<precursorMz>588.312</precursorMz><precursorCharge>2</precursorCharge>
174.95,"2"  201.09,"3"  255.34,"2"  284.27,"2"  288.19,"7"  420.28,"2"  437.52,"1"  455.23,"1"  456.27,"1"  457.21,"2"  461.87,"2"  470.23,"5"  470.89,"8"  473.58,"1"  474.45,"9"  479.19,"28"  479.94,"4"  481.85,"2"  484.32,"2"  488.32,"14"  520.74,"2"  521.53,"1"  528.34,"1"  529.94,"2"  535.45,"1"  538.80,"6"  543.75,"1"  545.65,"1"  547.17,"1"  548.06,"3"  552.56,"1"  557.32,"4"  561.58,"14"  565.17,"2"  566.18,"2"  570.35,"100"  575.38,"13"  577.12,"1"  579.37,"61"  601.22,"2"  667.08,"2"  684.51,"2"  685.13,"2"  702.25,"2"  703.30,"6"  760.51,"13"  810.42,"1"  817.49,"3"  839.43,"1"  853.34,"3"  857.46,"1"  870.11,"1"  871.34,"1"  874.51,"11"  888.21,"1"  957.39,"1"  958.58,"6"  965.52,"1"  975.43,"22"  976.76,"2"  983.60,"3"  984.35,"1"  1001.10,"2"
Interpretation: VTTNGQTWLR
Probability: 99%
Mods: none; Formula: C51H82N16O16; Calculated mass: 1174.6095 Da; Matched intensity: 51%; Bonds covered: 9 of 9; Neutral mass: 1174.609 Da; Stretches of unproven order: none
Annotated peaks:
  174.95 y1
  201.09 b2
  288.19 y2
  474.45 y3
  479.19 y8-H2O++
  488.32 y8++
  538.80 y9++
  557.32 y4-H2O
  575.38 y4
  579.37 precursor-H2O++
  702.25 b7
  703.30 y5
  760.51 y6
  874.51 y7
  958.58 y8-NH3
  975.43 y8
  983.60 b9-H2O

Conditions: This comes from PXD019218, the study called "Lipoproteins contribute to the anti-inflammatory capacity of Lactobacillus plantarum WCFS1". The sample was obtained from Lactiplantibacillus plantarum WCFS1. Sample details: strain: WCFS1; material: culture supernatant proteins; medium: chemically defined medium; extract: TCA precipitation, SDS-PAGE gel slices; genotype: lgt deletion mutant; fraction: gel slice 2. Peptides were produced with trypsin as the protease. Instrument used: LTQ Orbitrap. Fragmentation used: CID. Fragment masses are of low resolution, good to about 0.5 m/z.